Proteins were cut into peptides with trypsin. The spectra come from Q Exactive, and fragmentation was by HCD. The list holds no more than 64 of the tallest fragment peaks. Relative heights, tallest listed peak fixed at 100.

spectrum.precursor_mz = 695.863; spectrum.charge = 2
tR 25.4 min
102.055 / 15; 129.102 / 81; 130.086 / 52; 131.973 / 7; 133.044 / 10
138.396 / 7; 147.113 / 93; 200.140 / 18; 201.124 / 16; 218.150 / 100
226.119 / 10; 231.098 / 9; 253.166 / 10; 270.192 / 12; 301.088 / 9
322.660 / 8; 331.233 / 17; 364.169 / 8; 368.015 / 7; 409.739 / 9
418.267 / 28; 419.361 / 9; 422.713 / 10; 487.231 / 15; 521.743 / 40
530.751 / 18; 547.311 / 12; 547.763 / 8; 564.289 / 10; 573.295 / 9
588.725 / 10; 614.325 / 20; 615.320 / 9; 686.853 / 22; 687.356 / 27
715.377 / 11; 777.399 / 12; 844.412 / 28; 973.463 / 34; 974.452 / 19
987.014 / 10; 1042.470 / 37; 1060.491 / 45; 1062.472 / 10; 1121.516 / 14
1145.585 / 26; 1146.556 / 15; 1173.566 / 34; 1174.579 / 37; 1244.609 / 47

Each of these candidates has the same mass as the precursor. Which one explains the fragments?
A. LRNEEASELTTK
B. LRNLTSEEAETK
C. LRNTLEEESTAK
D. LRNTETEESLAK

Answer: D

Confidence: 99%
What each peak is: [(218.15, "y2"), (147.11, "y1"), (129.10, "y1-18"), (130.09, "y1-17"), (1244.61, "b11"), (1060.49, "b9"), (521.74, "b9-18(2+)"), (1174.58, "b10 M+1"), (1042.47, "b9-18"), (973.46, "b8"), (1173.57, "b10"), (418.27, "y4"), (844.41, "b7"), (687.36, "precursor-17(2+)"), (1145.59, "a10"), (686.85, "precursor-18(2+)"), (614.33, "b5"), (530.75, "b9(2+)"), (200.14, "y2-18"), (331.23, "y3"), (201.12, "y2-17"), (102.06, "imm(E)"), (487.23, "b8(2+)"), (1121.52, "y10"), (270.19, "b2"), (777.40, "y7"), (547.31, "y5"), (715.38, "b6"), (253.17, "b2-17"), (422.71, "b7(2+)"), (231.10, "int. TE")]